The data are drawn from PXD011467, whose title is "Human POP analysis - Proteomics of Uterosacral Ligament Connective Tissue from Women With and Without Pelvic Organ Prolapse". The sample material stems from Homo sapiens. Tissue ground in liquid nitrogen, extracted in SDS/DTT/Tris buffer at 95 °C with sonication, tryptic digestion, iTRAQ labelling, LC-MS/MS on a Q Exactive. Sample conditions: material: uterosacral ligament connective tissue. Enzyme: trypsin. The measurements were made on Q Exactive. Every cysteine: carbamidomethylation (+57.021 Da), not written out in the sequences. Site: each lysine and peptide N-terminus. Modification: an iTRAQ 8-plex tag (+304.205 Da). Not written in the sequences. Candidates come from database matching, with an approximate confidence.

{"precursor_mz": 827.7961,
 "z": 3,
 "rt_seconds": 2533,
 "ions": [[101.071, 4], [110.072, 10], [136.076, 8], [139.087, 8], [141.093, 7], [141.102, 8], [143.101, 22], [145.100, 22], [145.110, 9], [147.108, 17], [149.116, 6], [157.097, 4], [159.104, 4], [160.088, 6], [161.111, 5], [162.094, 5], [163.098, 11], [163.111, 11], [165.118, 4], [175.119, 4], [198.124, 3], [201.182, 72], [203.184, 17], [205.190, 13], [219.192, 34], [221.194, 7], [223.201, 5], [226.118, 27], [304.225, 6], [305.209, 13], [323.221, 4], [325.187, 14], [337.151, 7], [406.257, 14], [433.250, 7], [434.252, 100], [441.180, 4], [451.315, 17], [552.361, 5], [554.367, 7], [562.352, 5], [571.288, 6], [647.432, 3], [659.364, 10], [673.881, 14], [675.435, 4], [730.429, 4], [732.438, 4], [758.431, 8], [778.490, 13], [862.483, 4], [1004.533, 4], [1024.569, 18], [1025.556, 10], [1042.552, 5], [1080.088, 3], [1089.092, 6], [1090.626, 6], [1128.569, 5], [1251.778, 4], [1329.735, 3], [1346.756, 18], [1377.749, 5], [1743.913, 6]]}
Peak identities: [(101.071, "immonium Q"), (136.076, "immonium Y"), (325.187, "internal PQV"), (406.257, "a1+"), (434.252, "b1+"), (451.315, "y1+"), (552.361, "y2+"), (647.432, "y3-H2O+"), (659.364, "b3+"), (673.881, "y9++"), (730.429, "y10++"), (758.431, "b4+"), (862.483, "y12++"), (1004.533, "b6-H2O+"), (1024.569, "y15++"), (1329.735, "b9+"), (1346.756, "y9+")]
Top candidate: EPQVYTLPPSRDELTK
Chance of being right: 99%
Also possible: -
Mods: only the fixed ones
Molecular formula: C97[13C]14H181N27[15N]2O34
Precursor error: -2.9 ppm
Explained intensity: 34%
Cleavages seen: 8 of 15
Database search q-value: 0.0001
Precursor neutral mass: 2480.366 Da
Residues whose order the peaks leave open: P2-Q3, Y5-T6, S10-L14